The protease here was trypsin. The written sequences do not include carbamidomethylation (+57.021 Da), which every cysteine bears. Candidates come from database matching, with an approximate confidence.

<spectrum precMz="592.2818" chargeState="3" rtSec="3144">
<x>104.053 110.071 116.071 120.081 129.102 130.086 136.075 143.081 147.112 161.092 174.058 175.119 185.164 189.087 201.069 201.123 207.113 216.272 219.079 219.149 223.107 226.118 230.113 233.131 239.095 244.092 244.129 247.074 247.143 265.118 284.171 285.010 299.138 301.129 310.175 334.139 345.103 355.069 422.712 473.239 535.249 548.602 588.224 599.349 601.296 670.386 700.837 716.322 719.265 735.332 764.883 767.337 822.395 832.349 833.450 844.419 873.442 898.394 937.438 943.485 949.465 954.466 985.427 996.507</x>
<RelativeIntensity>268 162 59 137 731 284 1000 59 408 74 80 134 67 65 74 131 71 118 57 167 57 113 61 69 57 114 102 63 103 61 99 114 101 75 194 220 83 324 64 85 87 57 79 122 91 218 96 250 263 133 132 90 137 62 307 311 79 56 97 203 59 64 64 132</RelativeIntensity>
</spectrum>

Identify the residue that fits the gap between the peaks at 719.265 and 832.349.
The gap is 113.084, which matches leucine or isoleucine (L/I), residue mass 113.084.

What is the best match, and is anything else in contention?
MDKDNDIVKDQYYK (0.99)

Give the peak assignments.
immonium M 104.053 | y1-H2O 129.102 | y1-NH3 130.086 | immonium Y 136.075 | y1 147.112 | a2 219.079 | internal DQ 244.092 | internal DK 244.129 | b2 247.074 | y2 310.175 | internal DND 345.103 | y6++ 422.712 | y3 473.239 | internal KDQY 535.249 | y13+++ 548.602 | y4 601.296 | y11++ 700.837 | y5 716.322 | b6 719.265 | y12++ 764.883 | y13++ 822.395 | b7 832.349 | y6 844.419 | y7 943.485